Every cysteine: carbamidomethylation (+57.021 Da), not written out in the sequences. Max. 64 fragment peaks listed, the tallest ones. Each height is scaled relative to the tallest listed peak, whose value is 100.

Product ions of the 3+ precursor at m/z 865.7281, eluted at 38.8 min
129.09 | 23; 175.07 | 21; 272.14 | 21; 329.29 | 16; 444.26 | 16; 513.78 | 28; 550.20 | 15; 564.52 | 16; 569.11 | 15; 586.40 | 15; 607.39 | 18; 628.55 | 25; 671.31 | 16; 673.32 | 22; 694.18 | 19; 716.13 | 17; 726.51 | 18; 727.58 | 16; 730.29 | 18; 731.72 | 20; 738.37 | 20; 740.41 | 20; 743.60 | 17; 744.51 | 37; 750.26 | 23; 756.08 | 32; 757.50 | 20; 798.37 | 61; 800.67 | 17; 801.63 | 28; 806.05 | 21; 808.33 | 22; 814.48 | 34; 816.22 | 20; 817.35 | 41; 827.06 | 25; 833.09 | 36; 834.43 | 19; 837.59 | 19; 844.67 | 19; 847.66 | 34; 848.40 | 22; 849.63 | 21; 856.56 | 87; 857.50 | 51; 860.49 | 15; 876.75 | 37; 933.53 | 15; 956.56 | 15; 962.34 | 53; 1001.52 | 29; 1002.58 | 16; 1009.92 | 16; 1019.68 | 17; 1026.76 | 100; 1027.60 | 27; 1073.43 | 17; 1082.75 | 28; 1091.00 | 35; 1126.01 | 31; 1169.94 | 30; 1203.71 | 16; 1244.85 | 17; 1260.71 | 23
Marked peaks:
175.07 → y1
272.14 → y2
628.55 → y6
743.60 → y7
814.48 → y8
513.78 → y10^2
798.37 → y15^2
933.53 → y17^2
962.34 → y18^2
1091.00 → y20^2
1126.01 → y21^2
1169.94 → y22^2
129.09 → b2
673.32 → b7
730.29 → b8
1001.52 → b10
726.51 → y7-NH3
1026.76 → y19^2 or y10
1002.58 → b10+i
Peptide: AGESAQEGDRPPPYNPDADEAGVPR
Posterior probability: 0.99
PTMs: none
Chemical formula: C108H163N33O42
Monoisotopic mass: 2594.1633 Da
Intensity explained: 36%
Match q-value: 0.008
Protein: Rhoptry neck protein RON5 (RON5, S8ERS3)
Location: 354-378
Taxon: Toxoplasma gondii
Precursor neutral mass: 2594.162 Da

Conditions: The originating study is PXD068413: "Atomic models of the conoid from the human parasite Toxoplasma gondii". Sample species: Toxoplasma gondii. The proteins were cleaved with trypsin. Recorded on Orbitrap Eclipse. MS2 resolution: low (0.5 m/z tolerance).